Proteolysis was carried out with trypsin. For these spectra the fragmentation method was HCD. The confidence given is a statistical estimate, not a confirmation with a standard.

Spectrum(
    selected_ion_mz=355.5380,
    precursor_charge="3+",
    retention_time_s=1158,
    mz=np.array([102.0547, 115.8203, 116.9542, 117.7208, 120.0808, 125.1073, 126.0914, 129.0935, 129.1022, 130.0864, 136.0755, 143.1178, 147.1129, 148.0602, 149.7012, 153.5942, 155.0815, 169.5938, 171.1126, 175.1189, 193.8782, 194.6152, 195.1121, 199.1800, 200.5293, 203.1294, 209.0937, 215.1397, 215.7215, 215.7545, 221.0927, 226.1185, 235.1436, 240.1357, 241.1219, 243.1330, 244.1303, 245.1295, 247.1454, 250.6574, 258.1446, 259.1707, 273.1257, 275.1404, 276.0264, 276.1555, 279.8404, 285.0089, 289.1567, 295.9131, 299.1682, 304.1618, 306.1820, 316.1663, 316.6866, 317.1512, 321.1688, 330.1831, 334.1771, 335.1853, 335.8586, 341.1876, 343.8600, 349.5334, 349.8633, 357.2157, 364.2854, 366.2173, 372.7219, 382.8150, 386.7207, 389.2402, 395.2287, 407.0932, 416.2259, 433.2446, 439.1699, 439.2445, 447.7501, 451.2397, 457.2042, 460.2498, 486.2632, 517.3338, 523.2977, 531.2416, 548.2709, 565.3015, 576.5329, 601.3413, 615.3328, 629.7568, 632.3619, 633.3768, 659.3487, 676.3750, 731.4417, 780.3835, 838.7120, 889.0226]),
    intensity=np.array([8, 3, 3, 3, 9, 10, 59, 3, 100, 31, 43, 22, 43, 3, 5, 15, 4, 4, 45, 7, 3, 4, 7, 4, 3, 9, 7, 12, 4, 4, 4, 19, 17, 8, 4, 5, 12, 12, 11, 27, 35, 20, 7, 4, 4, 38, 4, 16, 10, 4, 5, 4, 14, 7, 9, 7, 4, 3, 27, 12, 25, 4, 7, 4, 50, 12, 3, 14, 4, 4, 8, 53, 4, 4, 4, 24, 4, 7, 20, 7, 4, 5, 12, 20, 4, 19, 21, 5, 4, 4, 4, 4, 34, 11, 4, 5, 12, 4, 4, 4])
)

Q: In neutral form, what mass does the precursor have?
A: By the relation M = (m/z − 1.00728) × 3, M is 1063.592 Da.

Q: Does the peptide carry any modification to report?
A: Yes - acetylation on the N-terminus.

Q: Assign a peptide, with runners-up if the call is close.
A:
  [Acetyl]-KYVDKLEK (99%)

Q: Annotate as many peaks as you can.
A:
y1-H2O	129.1022
y3	389.2402
prec-NH3^3+	349.8633
b1	171.1126
y1	147.1129
Y immonium	136.0755
y2	276.1555
y2-H2O	258.1446
y5	632.3619
y1-NH3	130.0864
y4-NH3^2+	250.6574
b2	334.1771
b3	433.2446
a1	143.1178
b4	548.2709
y7^2+	447.7501
y4^2+	259.1707
y4	517.3338
b4-NH3	531.2416
a2	306.1820
y6^2+	366.2173
y6-H2O^2+	357.2157
int. DK	244.1303
int. LE-CO	215.1397
y5^2+	316.6866
E immonium	102.0547
b2-NH3	317.1512
b7-NH3^2+	451.2397
b2-H2O	316.1663
int. LE	243.1330
prec-H2O^3+	349.5334
b6^2+	395.2287
y5-NH3	615.3328

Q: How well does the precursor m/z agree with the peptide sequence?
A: From the calculated m/z, 355.5377, an error of +0.8 ppm follows.

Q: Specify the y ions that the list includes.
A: y1, y2, y3, y4, y5, y6 and y7.

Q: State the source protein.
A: Ubiquitin carboxyl-terminal hydrolase 5 (USP5, P45974), residues 353 to 360.